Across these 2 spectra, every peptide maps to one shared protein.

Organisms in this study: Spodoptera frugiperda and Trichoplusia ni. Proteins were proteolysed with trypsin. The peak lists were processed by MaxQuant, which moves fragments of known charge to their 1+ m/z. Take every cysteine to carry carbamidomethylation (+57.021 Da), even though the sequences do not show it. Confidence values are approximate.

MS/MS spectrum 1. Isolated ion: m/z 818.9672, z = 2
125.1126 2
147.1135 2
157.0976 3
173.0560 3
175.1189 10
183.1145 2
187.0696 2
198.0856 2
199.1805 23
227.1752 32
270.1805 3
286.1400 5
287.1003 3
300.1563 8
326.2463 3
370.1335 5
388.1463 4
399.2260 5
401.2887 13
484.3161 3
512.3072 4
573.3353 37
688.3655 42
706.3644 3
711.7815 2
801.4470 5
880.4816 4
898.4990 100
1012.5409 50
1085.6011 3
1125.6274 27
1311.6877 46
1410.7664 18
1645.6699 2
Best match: LLVGELNPIDGDLIR
How sure: 99%
Also possible: none close
Explained peaks: 157.0976 internal-VG; 173.0560 internal-DG; 175.1189 y(1); 187.0696 internal-GE; 199.1805 a(2); 227.1752 b(2); 270.1805 internal-LVG; 286.1400 internal-VGE; 300.1563 internal-GEL; 326.2463 b(3); 399.2260 internal-LVGE; 401.2887 y(3); 484.3161 a(5); 512.3072 b(5); 573.3353 y(5); 688.3655 y(6); 801.4470 y(7); 880.4816 y(8)-H2O; 898.4990 y(8); 1012.5409 y(9); 1125.6274 y(10); 1311.6877 y(12); 1410.7664 y(13)

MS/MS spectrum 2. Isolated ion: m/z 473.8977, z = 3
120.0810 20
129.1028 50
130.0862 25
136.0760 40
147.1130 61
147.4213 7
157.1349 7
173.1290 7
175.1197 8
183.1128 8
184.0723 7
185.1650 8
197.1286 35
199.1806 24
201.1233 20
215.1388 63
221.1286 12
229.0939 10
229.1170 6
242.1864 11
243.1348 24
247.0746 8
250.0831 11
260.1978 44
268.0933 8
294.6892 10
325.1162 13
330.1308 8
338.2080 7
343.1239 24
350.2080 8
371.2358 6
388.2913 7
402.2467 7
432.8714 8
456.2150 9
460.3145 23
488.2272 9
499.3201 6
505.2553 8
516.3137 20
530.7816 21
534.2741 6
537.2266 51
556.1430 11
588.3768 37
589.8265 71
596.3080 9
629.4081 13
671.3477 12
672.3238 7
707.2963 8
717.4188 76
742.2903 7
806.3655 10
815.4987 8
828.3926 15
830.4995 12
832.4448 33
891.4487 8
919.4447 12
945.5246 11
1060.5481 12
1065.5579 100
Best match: NNMDDIEAELKK
How sure: 98%
Also possible: none close
Explained peaks: 129.1028 y(1)-H2O; 130.0862 y(1)-NH3; 147.1130 y(1); 229.0939 b(2); 294.6892 y(5)(2+); 330.1308 internal-EAE; 350.2080 y(6)-H2O(2+); 388.2913 y(3); 499.3201 y(4)-H2O; 530.7816 y(9)(2+); 588.3768 y(5); 596.3080 y(10)(2+); 717.4188 y(6); 830.4995 y(7); 945.5246 y(8); 1060.5481 y(9)

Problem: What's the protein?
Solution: ATP-binding cassette sub-family F member 1 (LOC113492531, A0A7E5VC04, Trichoplusia ni).

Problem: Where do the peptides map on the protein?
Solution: NNMDDIEAELKK (238-249), LLVGELNPIDGDLIR (735-749).

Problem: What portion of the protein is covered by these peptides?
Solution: That is 27 of 917 residues, so 3%.